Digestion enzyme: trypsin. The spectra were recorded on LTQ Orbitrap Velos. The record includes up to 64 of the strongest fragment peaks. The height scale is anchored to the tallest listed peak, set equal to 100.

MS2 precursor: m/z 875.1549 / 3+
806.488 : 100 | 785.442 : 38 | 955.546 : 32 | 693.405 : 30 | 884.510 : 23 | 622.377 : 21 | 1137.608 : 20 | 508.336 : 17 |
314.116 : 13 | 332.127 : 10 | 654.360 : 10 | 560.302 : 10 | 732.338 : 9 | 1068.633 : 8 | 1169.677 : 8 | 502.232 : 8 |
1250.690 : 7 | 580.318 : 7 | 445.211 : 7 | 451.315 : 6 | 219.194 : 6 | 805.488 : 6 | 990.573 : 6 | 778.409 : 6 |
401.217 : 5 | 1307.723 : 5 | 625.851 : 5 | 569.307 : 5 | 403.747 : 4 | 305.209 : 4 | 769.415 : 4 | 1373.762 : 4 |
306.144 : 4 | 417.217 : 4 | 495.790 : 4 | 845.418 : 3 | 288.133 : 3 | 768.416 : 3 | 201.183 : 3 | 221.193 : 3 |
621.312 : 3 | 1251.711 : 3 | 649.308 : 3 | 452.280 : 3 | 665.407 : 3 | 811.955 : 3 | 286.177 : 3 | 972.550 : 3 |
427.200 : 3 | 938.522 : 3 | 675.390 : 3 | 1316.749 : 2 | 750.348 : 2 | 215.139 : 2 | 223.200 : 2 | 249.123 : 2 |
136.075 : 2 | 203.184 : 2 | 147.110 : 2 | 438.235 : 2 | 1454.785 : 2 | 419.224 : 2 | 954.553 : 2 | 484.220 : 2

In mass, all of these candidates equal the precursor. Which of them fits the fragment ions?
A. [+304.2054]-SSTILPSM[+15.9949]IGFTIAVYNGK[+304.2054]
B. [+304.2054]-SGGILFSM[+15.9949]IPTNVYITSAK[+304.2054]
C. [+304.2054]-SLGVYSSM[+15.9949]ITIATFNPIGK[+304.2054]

Candidate A, [+304.2054]-SSTILPSM[+15.9949]IGFTIAVYNGK[+304.2054].

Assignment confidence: confident
Fragment annotation: imm Y at 136.075, int. TI at 215.139, int. FT at 249.123, int. TIA at 286.177, int. GFT-H2O at 288.133, intact tag at 305.209, int. GFT at 306.144, int. PSM[+15.9949]-H2O at 314.116, int. PSM[+15.9949] at 332.127, int. IGFT at 419.224, int. LPSM[+15.9949] at 445.211, y1 at 451.315, int. PSM[+15.9949]IG at 502.232, y2 at 508.336, b3 at 580.318, y3 at 622.377, a4 at 665.407, b4-H2O at 675.390, b4 at 693.405, y4-NH3 at 768.416, y4 at 785.442, b5 at 806.488, y5 at 884.510, y6-NH3 at 938.522, y6 at 955.546, b7 at 990.573, y7 at 1068.633, b8 at 1137.608, y8 at 1169.677, b9 at 1250.690, b10 at 1307.723, y9 at 1316.749, y10 at 1373.762, b11 at 1454.785